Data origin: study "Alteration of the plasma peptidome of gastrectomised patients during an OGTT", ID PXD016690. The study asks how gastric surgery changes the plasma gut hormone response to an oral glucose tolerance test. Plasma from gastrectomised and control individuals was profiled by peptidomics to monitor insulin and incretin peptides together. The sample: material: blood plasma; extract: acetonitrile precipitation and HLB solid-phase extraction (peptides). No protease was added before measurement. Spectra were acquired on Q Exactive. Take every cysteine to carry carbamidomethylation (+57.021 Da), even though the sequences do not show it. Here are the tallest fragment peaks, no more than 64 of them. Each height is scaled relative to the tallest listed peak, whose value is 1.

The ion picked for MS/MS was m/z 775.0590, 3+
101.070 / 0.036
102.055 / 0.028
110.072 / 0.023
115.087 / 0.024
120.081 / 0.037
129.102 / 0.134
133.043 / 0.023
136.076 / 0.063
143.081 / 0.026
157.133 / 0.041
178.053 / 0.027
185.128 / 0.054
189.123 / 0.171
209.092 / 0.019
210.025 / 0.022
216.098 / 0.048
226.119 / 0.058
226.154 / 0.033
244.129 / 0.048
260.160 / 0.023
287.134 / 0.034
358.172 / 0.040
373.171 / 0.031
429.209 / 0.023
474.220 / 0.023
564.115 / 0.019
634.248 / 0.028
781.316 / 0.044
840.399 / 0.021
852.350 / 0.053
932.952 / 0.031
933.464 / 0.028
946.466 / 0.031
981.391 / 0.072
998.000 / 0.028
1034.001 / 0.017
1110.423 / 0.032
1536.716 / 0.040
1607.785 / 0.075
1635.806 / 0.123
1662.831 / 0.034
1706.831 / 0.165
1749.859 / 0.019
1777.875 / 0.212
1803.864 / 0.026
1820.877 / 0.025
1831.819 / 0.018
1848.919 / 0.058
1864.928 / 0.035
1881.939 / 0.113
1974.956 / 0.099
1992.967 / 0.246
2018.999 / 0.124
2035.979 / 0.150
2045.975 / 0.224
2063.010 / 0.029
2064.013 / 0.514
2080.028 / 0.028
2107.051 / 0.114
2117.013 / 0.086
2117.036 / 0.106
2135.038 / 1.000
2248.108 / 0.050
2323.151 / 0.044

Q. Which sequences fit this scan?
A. DKETCFAEEGKKLVAASQAALG
Confidence: firm

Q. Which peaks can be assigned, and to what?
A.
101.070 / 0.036 imm(Q)
102.055 / 0.028 imm(E)
110.072 / 0.023 none
115.087 / 0.024 int AA-CO
120.081 / 0.037 imm(F)
129.102 / 0.134 none
133.043 / 0.023 imm(C(cam))
136.076 / 0.063 none
143.081 / 0.026 int AA
157.133 / 0.041 int AL-CO
178.053 / 0.027 none
185.128 / 0.054 int AL
189.123 / 0.171 y2
209.092 / 0.019 none
210.025 / 0.022 none
216.098 / 0.048 int SQ
226.119 / 0.058 b2-H2O
226.154 / 0.033 none
244.129 / 0.048 b2
260.160 / 0.023 y3
287.134 / 0.034 int ASQ
358.172 / 0.040 int AASQ
373.171 / 0.031 b3
429.209 / 0.023 none
474.220 / 0.023 b4
564.115 / 0.019 none
634.248 / 0.028 b5
781.316 / 0.044 b6
840.399 / 0.021 none
852.350 / 0.053 b7
932.952 / 0.031 b17²⁺
933.464 / 0.028 none
946.466 / 0.031 none
981.391 / 0.072 b8
998.000 / 0.028 none
1034.001 / 0.017 none
1110.423 / 0.032 b9
1536.716 / 0.040 b13
1607.785 / 0.075 none
1635.806 / 0.123 b14
1662.831 / 0.034 none
1706.831 / 0.165 b15
1749.859 / 0.019 none
1777.875 / 0.212 b16
1803.864 / 0.026 none
1820.877 / 0.025 none
1831.819 / 0.018 none
1848.919 / 0.058 none
1864.928 / 0.035 b17
1881.939 / 0.113 none
1974.956 / 0.099 b18-H2O
1992.967 / 0.246 b18
2018.999 / 0.124 none
2035.979 / 0.150 none
2045.975 / 0.224 b19-H2O
2063.010 / 0.029 y20-NH3
2064.013 / 0.514 b19
2080.028 / 0.028 y20
2107.051 / 0.114 a20
2117.013 / 0.086 none
2117.036 / 0.106 b20-H2O
2135.038 / 1.000 b20
2248.108 / 0.050 b21
2323.151 / 0.044 prec

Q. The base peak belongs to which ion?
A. At m/z 2135.038 the ion is b20, which denotes the first 20 residues (DKETCFAEEGKKLVAASQAA), charge 1+.

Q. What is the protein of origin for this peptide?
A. Albumin (ALB, P02768), residues 587 to 608.

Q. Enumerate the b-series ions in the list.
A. b2, b3, b4, b5, b6, b7, b8, b9, b13, b14, b15, b16, b17, b18, b19, b20 and b21.